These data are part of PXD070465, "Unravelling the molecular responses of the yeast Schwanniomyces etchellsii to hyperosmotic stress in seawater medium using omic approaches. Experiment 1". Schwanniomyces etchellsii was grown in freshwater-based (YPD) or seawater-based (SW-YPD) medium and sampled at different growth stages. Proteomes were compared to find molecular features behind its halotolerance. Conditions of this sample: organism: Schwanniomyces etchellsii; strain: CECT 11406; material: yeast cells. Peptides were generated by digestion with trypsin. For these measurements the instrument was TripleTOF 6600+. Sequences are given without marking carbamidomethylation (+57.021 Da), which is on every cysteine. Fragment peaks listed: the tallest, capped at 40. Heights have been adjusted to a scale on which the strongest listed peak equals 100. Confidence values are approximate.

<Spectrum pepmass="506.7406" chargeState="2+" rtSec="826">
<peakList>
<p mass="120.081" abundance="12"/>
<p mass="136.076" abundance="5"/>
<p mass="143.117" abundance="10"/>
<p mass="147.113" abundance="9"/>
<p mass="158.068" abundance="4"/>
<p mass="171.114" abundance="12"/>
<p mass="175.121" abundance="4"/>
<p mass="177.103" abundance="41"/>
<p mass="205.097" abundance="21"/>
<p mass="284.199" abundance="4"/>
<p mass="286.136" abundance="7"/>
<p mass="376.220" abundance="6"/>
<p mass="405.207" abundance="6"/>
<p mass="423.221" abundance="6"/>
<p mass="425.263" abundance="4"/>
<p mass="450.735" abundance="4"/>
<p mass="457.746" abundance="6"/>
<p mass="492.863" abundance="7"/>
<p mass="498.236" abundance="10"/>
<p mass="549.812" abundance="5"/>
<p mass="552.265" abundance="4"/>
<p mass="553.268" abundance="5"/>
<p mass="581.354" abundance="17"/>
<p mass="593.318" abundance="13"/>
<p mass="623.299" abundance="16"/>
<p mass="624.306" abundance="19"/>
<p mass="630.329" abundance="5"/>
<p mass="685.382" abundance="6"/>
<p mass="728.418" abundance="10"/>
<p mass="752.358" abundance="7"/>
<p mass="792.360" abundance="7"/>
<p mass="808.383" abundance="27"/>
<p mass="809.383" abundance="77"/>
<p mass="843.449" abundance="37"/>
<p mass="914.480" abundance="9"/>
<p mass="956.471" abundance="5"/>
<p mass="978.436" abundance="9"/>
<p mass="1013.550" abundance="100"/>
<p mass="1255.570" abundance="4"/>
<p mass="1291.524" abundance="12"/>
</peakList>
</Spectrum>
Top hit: GFGQAEFEK, 0.99
Theoretical neutral mass: 1011.4662 Da | Precursor error: +0.5 ppm | Backbone bonds with an ion: 5 of 8 | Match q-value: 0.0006 | Observed mass: 1011.467 Da
Assigned peaks: 120.081 imm(F), 147.113 y1, 177.103 a2, 205.097 b2, 405.207 y3-H2O, 423.221 y3, 552.265 y4, 623.299 y5, 808.383 y7